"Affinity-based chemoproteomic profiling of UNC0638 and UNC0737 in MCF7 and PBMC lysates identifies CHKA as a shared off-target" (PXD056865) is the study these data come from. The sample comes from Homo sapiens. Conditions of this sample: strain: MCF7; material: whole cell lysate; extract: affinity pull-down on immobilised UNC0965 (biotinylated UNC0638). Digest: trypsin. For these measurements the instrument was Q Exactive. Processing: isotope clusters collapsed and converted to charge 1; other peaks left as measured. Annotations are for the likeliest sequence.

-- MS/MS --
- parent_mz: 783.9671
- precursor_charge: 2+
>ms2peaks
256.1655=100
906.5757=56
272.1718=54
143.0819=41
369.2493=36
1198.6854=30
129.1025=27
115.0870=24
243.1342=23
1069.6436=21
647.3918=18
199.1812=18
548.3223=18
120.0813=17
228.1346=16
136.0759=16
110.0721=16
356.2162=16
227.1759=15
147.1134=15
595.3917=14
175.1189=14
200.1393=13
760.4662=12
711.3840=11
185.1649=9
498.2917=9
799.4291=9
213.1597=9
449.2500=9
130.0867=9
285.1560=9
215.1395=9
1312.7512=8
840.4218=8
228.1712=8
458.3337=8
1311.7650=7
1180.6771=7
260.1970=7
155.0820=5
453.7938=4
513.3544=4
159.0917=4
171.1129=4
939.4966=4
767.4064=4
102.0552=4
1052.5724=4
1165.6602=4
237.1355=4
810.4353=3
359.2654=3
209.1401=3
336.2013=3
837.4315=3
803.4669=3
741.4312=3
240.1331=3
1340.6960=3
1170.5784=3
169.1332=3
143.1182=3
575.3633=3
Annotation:
147.1134 y1 +K
260.1970 y2 +L
359.2654 y3 +V
458.3337 y4 +V
595.3917 y5 +H
906.5757 y8 +PTL
453.7938 y8^2+
1069.6436 y9 +Y
1198.6854 y10 +E
1311.7650 y11 +I
143.0819 b1 +[Carbamyl]-V
256.1655 b2 +I
369.2493 b3 +I
498.2917 b4 +E
129.1025 y1-H2O
130.0867 y1-NH3
1180.6771 y10-H2O
115.0870 a1
228.1712 a2
185.1649 internal-VL-CO
199.1812 internal-II-CO
209.1401 internal-HV-CO
213.1597 internal-VL
215.1395 internal-TL
227.1759 internal-II
237.1355 internal-HV
243.1342 internal-IE
336.2013 internal-HVV
356.2162 internal-IIE
449.2500 internal-PTLH
548.3223 internal-PTLHV
647.3918 internal-PTLHVV
102.0552 E immonium
110.0721 H immonium
136.0759 Y immonium
Possible sequences: {"[Carbamyl]-VIIEYPTLHVVLK": "90%"}
Modifications: carbamylation on the N-terminus; Chemical formula: C75H123N17O19; Monoisotopic mass: 1565.9181 Da; Precursor mass error: +1.0 ppm; Explained intensity: 73%; Bond coverage: 10 of 12; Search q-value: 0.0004; Source protein: Box C/D snoRNA protein 1 (ZNHIT6, Q9NWK9); Residues: 434-446; Protein's organism: Homo sapiens; Stretches of unproven order: P6-L8